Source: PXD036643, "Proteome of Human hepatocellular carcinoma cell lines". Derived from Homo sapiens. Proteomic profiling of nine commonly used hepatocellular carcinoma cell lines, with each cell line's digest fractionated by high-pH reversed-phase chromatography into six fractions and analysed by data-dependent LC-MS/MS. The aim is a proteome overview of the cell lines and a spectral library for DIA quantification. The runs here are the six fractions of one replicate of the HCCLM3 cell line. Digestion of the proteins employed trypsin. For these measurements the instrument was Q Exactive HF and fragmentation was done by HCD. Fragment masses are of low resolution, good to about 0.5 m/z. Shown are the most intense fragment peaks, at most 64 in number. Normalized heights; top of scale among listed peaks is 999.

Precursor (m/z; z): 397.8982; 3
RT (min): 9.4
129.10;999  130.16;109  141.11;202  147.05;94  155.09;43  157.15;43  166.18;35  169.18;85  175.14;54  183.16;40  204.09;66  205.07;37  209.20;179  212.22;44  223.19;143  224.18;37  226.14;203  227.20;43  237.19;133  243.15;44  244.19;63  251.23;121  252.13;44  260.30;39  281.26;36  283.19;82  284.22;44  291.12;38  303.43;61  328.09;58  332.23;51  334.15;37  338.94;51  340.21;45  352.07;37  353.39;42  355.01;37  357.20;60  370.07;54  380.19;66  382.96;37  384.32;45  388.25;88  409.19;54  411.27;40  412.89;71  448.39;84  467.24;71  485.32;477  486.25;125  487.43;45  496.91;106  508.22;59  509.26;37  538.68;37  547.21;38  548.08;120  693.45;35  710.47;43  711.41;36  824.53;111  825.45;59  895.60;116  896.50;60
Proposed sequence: AKPAGGPKPPSGK
Estimated probability: 0.99
Mods: none
Theoretical neutral mass: 1190.6772 Da
Explained intensity: 47%
Cleavages seen: 10 of 12
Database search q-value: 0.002
Protein: T-complex protein 1 subunit theta (CCT8, P50990)
Position in protein: 527-539
Organism: Homo sapiens
Neutral mass: 1190.673 Da
Peptide ends: one end was not made by the enzyme
Order not shown by the fragments: A1-K2, P7-K8
Ion assignments: {"y1-H2O": 129.10, "y1": 147.05, "b2-NH3": 183.16, "y2": 204.09, "y3": 291.12, "y8^2+": 384.32, "y4": 388.25, "y9^2+": 412.89, "y10^2+": 448.39, "y5-H2O": 467.24, "y5": 485.32, "y5 isotope": 486.25, "y11^2+": 496.91, "y7": 710.47, "y9": 824.53, "y9 isotope": 825.45, "y10": 895.60, "y10 isotope": 896.50}